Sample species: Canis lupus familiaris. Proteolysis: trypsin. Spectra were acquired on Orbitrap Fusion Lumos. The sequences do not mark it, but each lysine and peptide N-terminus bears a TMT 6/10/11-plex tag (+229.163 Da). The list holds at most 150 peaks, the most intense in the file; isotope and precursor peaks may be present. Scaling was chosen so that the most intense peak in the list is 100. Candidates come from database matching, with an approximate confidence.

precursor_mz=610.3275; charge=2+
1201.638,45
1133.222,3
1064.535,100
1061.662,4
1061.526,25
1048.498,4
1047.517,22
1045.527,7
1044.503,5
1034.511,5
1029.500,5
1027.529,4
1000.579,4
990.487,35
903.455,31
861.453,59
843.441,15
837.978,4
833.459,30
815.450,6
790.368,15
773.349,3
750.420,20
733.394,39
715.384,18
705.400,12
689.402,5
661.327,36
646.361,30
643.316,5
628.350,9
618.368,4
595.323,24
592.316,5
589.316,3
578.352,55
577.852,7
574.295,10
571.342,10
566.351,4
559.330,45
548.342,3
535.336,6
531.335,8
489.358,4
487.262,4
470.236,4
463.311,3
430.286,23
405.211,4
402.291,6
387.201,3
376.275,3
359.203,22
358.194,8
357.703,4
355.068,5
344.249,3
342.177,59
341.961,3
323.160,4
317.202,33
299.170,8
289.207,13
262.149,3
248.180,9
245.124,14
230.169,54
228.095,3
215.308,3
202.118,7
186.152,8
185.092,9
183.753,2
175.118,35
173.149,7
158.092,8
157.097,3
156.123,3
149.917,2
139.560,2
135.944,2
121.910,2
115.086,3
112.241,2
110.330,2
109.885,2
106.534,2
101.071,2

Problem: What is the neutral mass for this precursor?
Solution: 1218.640 Da [(m/z − 1.00728) × 2].

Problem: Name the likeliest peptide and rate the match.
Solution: SLESSQPSR (99%)

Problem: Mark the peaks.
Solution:
| m/z | ion |
|---|---|
| 175.118 | y1 |
| 262.149 | y2 |
| 359.203 | y3 |
| 487.262 | y4 |
| 574.295 | y5 |
| 661.327 | y6 |
| 790.368 | y7 |
| 903.455 | y8 |
| 317.202 | b1 |
| 430.286 | b2 |
| 559.330 | b3 |
| 646.361 | b4 |
| 733.394 | b5 |
| 861.453 | b6 |
| 1045.527 | b8 |
| 158.092 | y1-17 |
| 245.124 | y2-17 |
| 342.177 | y3-17 |
| 470.236 | y4-17 |
| 643.316 | y6-18 |
| 773.349 | y7-17 |
| 628.350 | b4-18 |
| 715.384 | b5-18 |
| 843.441 | b6-18 |
| 1027.529 | b8-18 |
| 289.207 | a1 |
| 402.291 | a2 |
| 531.335 | a3 |
| 618.368 | a4 |
| 705.400 | a5 |
| 833.459 | a6 |
| 157.097 | internal PS-28 |
| 185.092 | internal PS |
| 101.071 | imm Q |
| 230.169 | tag ion |